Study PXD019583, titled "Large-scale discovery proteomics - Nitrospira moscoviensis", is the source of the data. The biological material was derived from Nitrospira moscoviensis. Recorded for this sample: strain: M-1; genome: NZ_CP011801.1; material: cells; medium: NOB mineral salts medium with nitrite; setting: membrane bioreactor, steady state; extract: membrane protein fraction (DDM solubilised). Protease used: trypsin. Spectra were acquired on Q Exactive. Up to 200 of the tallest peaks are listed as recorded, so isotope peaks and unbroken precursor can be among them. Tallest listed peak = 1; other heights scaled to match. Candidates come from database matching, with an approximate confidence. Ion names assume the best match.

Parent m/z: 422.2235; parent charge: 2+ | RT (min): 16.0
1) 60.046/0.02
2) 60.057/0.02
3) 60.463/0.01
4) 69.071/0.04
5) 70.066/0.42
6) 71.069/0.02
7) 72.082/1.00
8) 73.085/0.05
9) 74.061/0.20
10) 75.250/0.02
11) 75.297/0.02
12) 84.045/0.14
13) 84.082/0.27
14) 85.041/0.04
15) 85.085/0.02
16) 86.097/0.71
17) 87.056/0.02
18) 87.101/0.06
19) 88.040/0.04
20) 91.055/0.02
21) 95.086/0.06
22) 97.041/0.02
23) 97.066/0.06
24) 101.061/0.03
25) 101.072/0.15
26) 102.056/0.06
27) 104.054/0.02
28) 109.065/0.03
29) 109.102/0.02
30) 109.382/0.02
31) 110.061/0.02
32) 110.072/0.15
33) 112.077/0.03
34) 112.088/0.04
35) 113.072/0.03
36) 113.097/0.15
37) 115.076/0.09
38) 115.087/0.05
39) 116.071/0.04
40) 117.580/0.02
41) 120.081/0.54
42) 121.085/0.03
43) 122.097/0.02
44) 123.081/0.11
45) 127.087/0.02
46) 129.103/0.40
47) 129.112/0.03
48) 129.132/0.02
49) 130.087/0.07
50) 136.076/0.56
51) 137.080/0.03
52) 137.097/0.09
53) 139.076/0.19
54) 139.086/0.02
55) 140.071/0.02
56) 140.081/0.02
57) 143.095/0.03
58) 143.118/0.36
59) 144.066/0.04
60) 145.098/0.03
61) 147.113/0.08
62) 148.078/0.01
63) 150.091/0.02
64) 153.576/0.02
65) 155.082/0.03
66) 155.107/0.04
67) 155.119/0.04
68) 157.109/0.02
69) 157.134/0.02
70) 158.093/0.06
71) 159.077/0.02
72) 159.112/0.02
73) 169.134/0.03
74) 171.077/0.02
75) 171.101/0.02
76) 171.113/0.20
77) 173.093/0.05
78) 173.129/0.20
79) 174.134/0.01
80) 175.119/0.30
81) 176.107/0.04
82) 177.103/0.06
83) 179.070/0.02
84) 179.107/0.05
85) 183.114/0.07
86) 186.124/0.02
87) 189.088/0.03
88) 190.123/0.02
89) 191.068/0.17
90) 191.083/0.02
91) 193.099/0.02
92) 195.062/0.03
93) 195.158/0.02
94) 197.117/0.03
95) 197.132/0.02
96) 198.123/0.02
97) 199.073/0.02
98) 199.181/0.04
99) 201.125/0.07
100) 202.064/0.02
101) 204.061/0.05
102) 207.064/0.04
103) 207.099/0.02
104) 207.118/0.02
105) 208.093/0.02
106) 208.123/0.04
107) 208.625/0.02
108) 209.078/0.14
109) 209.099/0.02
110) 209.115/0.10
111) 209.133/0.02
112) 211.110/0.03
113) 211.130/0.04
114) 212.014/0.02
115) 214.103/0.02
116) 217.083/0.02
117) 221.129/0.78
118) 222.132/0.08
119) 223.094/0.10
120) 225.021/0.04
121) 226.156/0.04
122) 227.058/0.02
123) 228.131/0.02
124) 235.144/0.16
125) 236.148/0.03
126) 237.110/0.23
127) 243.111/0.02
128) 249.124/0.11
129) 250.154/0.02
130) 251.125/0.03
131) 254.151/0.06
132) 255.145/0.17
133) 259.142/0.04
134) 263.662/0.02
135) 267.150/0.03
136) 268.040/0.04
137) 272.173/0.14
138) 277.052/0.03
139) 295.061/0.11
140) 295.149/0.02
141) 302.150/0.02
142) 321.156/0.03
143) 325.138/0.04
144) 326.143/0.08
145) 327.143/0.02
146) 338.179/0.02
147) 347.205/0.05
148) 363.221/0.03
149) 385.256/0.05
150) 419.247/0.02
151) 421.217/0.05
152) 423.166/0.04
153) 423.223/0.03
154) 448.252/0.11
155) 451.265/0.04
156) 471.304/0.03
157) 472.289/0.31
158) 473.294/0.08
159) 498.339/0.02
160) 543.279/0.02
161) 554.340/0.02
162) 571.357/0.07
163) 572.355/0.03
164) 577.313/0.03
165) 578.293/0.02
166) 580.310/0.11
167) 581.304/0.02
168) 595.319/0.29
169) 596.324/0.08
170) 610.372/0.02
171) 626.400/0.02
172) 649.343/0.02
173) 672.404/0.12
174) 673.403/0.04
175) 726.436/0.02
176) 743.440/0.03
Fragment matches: 74.061 is a1 | 112.088 is immonium R-NH3 | 120.081 is immonium F | 121.085 is immonium F isotope | 157.109 is y1-H2O | 158.093 is y1-NH3 | 175.119 is y1 | 221.129 is a2 | 222.132 is a2 isotope | 249.124 is b2 | 259.142 is y2-NH3 | 347.205 is y3 | 448.252 is y4 | 577.313 is y5-H2O | 578.293 is y5-NH3 | 595.319 is y5 | 596.324 is y5 isotope
Best match: TFFTATR
Confidence in the match: 95%
Modifications: none
Formula: C39H58N10O11
Explained intensity: 20%
Backbone bonds with an ion: 4 of 6
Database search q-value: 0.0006
From protein: Glycosyl transferase, family 2 (NITMOv2_3872, A0A0K2GHC9)
Order not shown by the fragments: T1-F2, A5-T6
Looks chimeric with: VATVSLPR, charge 2, m/z 421.76; its peaks: 171.113 is b2 | 272.173 is y2 | 385.256 is y3 | 472.289 is y4 | 571.357 is y5 | 672.404 is y6 | 743.440 is y7